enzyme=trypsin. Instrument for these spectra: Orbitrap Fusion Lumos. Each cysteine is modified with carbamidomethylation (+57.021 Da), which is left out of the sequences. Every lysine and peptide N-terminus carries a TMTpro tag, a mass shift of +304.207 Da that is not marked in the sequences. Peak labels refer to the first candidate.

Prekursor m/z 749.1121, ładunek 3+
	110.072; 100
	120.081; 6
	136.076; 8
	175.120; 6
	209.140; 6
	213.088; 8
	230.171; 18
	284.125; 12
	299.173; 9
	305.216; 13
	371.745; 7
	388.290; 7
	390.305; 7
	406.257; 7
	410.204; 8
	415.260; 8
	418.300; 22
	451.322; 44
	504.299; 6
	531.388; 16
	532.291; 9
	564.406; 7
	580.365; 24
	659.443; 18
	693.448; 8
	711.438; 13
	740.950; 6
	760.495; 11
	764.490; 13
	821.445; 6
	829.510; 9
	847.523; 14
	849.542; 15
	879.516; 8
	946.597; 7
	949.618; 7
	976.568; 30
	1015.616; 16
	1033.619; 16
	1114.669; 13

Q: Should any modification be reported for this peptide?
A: Nope.

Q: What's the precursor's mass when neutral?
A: 2244.314 Da, i.e. (m/z − 1.00728) × 3.

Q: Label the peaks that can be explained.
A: y1 451.32, y2 580.37, y3 693.45, y4 764.49, y5 879.52, y6 976.57, b1 418.30, b2 531.39, b3 659.44, b4 760.50, b5 847.52, b6 946.60, b7 1033.62, b5-H2O 829.51, b7-H2O 1015.62, b8-H2O 1114.67, a1 390.31, int. PD 213.09, int. PDA 284.13, imm(H) 110.07, cleaved tag 305.22

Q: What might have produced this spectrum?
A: LLQTSVSVHPDAIEK (very high)

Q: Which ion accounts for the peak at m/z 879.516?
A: m/z 879.516 is due to y5, that is, the last 5 residues (DAIEK), charge 1+.

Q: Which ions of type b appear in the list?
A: b1, b2, b3, b4, b5, b6 and b7.